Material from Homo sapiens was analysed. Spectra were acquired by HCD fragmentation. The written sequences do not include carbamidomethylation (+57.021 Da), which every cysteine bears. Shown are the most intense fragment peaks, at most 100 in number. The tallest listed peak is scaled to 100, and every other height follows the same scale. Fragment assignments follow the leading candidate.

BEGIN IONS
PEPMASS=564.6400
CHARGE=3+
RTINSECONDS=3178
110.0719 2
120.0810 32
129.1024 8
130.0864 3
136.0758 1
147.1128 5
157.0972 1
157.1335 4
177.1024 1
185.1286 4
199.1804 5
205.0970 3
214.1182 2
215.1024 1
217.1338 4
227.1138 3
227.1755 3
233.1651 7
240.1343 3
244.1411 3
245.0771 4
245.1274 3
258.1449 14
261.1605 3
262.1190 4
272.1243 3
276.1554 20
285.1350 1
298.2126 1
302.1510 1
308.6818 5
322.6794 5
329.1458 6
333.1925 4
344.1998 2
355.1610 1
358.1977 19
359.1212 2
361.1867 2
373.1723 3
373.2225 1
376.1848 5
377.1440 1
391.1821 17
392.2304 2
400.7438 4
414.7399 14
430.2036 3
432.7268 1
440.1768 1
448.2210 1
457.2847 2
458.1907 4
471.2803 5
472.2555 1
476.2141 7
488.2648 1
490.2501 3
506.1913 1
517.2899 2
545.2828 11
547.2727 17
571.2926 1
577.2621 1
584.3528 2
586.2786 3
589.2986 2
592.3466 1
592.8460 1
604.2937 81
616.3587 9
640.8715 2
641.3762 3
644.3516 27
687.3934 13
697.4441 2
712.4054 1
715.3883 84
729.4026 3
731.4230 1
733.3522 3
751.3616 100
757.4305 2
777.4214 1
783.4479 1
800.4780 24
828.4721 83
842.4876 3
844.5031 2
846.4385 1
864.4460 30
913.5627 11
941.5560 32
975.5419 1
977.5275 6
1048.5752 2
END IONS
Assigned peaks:
147.1128  y1
276.1554  y2
391.1821  y3
490.2501  y4
547.2727  y5
604.2937  y6
751.3616  y7
376.1848  y7²⁺
864.4460  y8
432.7268  y8²⁺
977.5275  y9
1048.5752  y10
244.1411  b2
488.2648  b4
545.2828  b5
644.3516  b6
322.6794  b6²⁺
715.3883  b7
358.1977  b7²⁺
828.4721  b8
414.7399  b8²⁺
941.5560  b9
471.2803  b9²⁺
129.1024  y1-H2O
130.0864  y1-NH3
258.1449  y2-H2O
373.1723  y3-H2O
586.2786  y6-H2O
733.3522  y7-H2O
846.4385  y8-H2O
227.1138  b2-NH3
517.2899  a5
616.3587  a6
687.3934  a7
800.4780  a8
913.5627  a9
157.0972  internal GV
157.1335  internal AL-CO
177.1024  internal FG-CO
185.1286  internal AL
199.1804  internal LL-CO
205.0970  internal FG
214.1182  internal GGV
215.1024  internal VD
217.1338  internal PF-CO
227.1755  internal LL
233.1651  internal LF-CO
245.0771  internal DE
245.1274  internal PF
261.1605  internal LF
262.1190  internal FGG
272.1243  internal GVD
298.2126  internal ALL
302.1510  internal PFG
329.1458  internal GGVD
361.1867  internal FGGV
472.2555  internal PFGVA
120.0810  imm. F
Rank 1: SRPFGVALLFGGVDEK
Posterior probability: 99%
Molecular formula: C78H122N20O22
Theoretical neutral mass: 1690.9043 Da
Error: -3.6 ppm
Bond coverage: 13 of 15
Order not fixed by the main ion series: S1-R2, P3-F4